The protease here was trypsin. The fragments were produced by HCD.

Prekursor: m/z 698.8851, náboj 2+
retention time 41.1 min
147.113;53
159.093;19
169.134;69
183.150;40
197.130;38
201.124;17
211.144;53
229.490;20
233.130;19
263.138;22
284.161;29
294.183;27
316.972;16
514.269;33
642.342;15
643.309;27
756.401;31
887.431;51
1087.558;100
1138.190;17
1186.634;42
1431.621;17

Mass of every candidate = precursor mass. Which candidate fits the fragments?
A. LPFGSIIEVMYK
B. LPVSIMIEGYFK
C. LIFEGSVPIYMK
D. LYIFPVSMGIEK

LPVSIMIEGYFK, candidate B. Matching the b and y ions to the spectrum gives 4 for A, 10 for B, 2 for C and 2 for D.

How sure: 0.99
What each peak is: 147.113: y1, 169.134: int(PV-CO), 183.150: a2, 197.130: int(PV), 201.124: int(SI), 211.144: b2, 284.161: int(PVS), 294.183: y2, 514.269: y4, 642.342: y11++, 643.309: y5, 756.401: y6, 887.431: y7, 1087.558: y9, 1186.634: y10